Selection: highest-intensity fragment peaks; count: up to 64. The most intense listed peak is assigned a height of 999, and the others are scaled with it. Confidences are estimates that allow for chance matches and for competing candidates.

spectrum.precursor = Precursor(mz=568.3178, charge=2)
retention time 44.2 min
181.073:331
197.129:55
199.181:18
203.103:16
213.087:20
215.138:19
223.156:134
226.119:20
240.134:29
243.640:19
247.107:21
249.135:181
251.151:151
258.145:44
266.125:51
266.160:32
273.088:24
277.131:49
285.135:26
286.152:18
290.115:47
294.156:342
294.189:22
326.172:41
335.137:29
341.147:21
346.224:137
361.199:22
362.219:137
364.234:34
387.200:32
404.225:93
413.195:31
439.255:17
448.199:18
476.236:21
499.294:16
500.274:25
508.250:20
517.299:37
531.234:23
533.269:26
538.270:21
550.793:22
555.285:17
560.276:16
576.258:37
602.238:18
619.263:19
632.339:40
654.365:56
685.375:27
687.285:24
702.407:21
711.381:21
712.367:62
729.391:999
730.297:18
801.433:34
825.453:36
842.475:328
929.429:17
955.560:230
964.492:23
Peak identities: {"y3": 404.225, "y4": 533.269, "y5": 632.339, "y6": 729.391, "y7": 842.475, "y8": 955.560, "b1": 181.073, "b2": 294.156, "y2-NH3": 286.152, "y3-NH3": 387.200, "y6-H2O": 711.381, "y6-NH3": 712.367, "y7-NH3": 825.453, "a2": 266.160, "int(PV)": 197.129, "int(PVE)": 326.172, "int(LPVE)": 439.255}
Proposed sequence: [Carbamyl]-HLLPVETQR (high)
Theoretical neutral mass: 1134.6146 Da
Error: +5.7 ppm
Matched intensity: 60%
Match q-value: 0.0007
From protein: Cytoplasmic dynein 1 heavy chain 1 (DYNC1H1, Q14204)
Location: 1559-1567
Organism: Homo sapiens
Residues whose order the peaks leave open: T7-R9

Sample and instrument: Sample species: Homo sapiens. Sample details: strain: HEK293 stably expressing dCas9BAP and BirA; material: crosslinked chromatin; treatment: no guide (dCas9 alone); extract: streptavidin pull-down of biotinylated dCas9 (CAPTURE). Cleaved with trypsin. The peptide ions were fragmented by HCD; the mass spectrometer was Q Exactive.